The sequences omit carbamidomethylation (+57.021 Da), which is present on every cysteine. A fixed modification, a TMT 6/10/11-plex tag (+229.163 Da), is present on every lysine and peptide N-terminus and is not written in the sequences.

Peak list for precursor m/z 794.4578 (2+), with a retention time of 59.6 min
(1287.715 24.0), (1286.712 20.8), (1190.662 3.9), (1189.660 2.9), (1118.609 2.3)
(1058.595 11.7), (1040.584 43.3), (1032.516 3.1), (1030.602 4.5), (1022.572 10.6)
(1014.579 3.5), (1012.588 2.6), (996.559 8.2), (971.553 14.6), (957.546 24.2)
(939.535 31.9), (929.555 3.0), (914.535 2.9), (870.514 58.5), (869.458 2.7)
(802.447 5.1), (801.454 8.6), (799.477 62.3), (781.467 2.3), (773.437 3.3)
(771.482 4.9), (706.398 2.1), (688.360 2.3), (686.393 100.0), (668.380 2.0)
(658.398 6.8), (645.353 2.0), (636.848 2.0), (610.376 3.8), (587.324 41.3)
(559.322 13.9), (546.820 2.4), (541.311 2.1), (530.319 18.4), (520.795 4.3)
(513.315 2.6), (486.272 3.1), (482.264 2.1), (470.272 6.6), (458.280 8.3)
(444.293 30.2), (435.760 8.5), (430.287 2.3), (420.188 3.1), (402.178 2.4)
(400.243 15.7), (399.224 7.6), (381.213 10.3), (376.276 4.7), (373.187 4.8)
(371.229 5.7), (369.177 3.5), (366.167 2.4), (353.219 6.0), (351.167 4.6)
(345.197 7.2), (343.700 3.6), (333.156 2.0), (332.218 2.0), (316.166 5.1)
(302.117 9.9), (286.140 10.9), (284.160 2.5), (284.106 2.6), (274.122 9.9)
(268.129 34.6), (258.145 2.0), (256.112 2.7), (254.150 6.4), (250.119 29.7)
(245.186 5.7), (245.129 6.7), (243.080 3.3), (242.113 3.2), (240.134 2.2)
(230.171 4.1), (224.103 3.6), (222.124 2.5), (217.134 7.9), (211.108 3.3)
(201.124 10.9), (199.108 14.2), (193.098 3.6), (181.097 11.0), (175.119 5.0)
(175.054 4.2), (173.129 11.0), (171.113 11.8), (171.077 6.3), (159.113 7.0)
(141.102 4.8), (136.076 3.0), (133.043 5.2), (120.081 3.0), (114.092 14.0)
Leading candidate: DLEVIASTPTSLL
P(correct): 0.99
Elemental formula: C68[13C]4H123N14[15N]O24 | Intensity explained: 58% | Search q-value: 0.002 | From protein: Fibronectin (Fn1, P11276) | Position in protein: 1543-1555 | Taxon: Mus musculus | Observed mass: 1586.901 Da | Peptide ends: one end was not made by the enzyme | Order not shown by the fragments: P9-T10
Peak annotations: 114.092 is y1-H2O; 171.113 is internal-TP-CO; 173.129 is internal-SL-CO; 181.097 is internal-TP-H2O; 199.108 is internal-TP; 201.124 is internal-SL; 230.171 is intact tag; 245.186 is y2; 268.129 is internal-STP-H2O; 286.140 is internal-STP; 332.218 is y3; 345.197 is b1; 371.229 is internal-VIAS; 399.224 is internal-PTSL; 430.287 is a2; 458.280 is b2; 530.319 is y5; 587.324 is b3; 658.398 is a4; 668.380 is b4-H2O; 686.393 is b4; 771.482 is a5; 781.467 is b5-H2O; 799.477 is b5; 870.514 is b6; 929.555 is a7; 939.535 is b7-H2O; 957.546 is b7; 1030.602 is a8; 1040.584 is b8-H2O; 1058.595 is b8

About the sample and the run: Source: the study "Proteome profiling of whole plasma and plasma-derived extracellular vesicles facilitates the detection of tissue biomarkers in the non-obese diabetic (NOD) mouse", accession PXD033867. The sample is from Mus musculus. Protease for the digest: trypsin. Instrument and fragmentation method: Q Exactive HF, HCD.